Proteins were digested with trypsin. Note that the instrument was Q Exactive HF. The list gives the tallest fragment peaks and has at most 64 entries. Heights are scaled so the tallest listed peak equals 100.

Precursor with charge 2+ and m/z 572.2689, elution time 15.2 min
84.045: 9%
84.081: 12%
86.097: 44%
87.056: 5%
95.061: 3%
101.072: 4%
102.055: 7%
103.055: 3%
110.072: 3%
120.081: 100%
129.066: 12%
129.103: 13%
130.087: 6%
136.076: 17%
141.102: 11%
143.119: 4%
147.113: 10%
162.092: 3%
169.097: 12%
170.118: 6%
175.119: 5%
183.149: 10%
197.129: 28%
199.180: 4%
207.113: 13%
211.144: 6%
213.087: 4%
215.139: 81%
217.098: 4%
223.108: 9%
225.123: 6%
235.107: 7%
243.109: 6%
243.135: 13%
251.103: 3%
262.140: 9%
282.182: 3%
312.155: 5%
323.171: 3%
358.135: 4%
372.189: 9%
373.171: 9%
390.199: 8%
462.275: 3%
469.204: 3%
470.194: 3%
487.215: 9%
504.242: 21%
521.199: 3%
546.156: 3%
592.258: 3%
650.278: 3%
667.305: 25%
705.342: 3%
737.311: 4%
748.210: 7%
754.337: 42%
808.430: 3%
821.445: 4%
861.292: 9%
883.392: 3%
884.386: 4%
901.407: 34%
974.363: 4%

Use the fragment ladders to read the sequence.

The 2+ precursor at m/z 572.2689 corresponds to a neutral mass of 1142.523 Da.

y series, reading in from the C-terminus, initial value water plus a proton (19.018):
y1 147.113: +128.095 = K
y2 262.140: +115.027 = D
y4 504.242: +242.102 = perhaps N + Q (order unknown)
y5 667.305: +163.063 = Y
y7 901.407: +234.102 = perhaps A + Y, or F + S, or H + P (order unknown)
What is left from the last y ion to MH+: 242.12 = perhaps E + L/I, or K + N (order unknown)

In the b series, reading runs from the N-terminus and begins at a proton (1.007):
b2 243.135: +242.128 = perhaps E + L/I, or K + N (order unknown)
b3 390.199: +147.064 = F
b ion 754.337: +364.138 = a stretch that the mass alone does not identify
(MH+ - H2O) less the final b ion: 371.18 = a stretch that the mass alone does not identify

Between the cleavages of b 390.199 and y 667.305, by the precursor mass: 87.03 = S
Between the cleavages of b 754.337 and y 504.242, by the precursor mass: 114.04 = N
Between the cleavages of b 754.337 and y 262.140, by the precursor mass: 128.06 = Q

That gives [242.128]FSYNQDK; these steps do not settle the rest.

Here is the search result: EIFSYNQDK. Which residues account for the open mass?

EI weighs 242.127, for the gap of 242.128.
Peptide mass: 1142.524 Da (calculated).

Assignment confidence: 0.99
Fragment ions: {"y1": 147.113, "y2": 262.140, "y4": 504.242, "y5": 667.305, "y7": 901.407, "b2": 243.135, "b3": 390.199, "b6": 754.337, "y1-H2O": 129.103, "y1-NH3": 130.087, "y3-NH3": 373.171, "y4-NH3": 487.215, "y5-NH3": 650.278, "y7-H2O": 883.392, "y7-NH3": 884.386, "b2-H2O": 225.123, "b3-H2O": 372.189, "b6-NH3": 737.311, "a1": 102.055, "a2": 215.139, "internal-FS-CO": 207.113, "internal-FS-H2O": 217.098, "internal-SY-CO": 223.108, "internal-FS": 235.107, "internal-NQ": 243.109, "internal-SY": 251.103, "internal-NQD": 358.135, "internal-YNQD": 521.199, "E-H2O immonium": 84.045, "K-NH3 immonium": 84.081, "L/I immonium": 86.097, "N immonium": 87.056, "Q immonium": 101.072, "F immonium": 120.081, "Y immonium": 136.076}